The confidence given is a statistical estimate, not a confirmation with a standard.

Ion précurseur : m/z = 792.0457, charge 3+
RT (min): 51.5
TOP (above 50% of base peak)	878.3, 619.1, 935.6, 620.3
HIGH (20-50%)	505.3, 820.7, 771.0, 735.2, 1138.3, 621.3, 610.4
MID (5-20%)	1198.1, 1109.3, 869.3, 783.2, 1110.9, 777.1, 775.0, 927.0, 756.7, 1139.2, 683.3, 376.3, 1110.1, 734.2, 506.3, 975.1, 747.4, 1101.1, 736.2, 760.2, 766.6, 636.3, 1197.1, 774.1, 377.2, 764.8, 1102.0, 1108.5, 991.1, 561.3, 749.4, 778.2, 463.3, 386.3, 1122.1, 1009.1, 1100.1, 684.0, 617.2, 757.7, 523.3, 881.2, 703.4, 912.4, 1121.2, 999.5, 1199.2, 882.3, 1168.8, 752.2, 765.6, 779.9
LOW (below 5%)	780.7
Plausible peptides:
1. (+229.16)-FQ(+0.98)NDRTEDEQFNDEK(+229.16) 75%
2. (+229.16)-FQN(+0.98)DRTEDEQFNDEK(+229.16) 15%
Source protein: Calcium-binding protein 39 (CAB39, Q9Y376); Location: 309-323
Ions assigned, assuming the first: y1 (376.3), y2 (505.3), y4 (734.2), y5 (881.2), y14++ (999.5), b4 (735.2), b8++ (619.1), b10++ (747.4), b13++ (935.6), y11++ or b11++ (820.7), y12++ or b12++ (878.3), b4 M+1 (736.2)

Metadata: Taxonomy: Homo sapiens. Conditions of this sample: run type: fraction series; material: hiPSC-derived pancreatic endocrine cells and adult pancreatic islets (mixed in TMT pool); extract: basic pH reversed-phase peptide fraction. The protease here was trypsin. The instrument was Orbitrap Fusion, and the fragmentation method was CID. Fragments were measured at unit resolution, so match them within 0.5 m/z.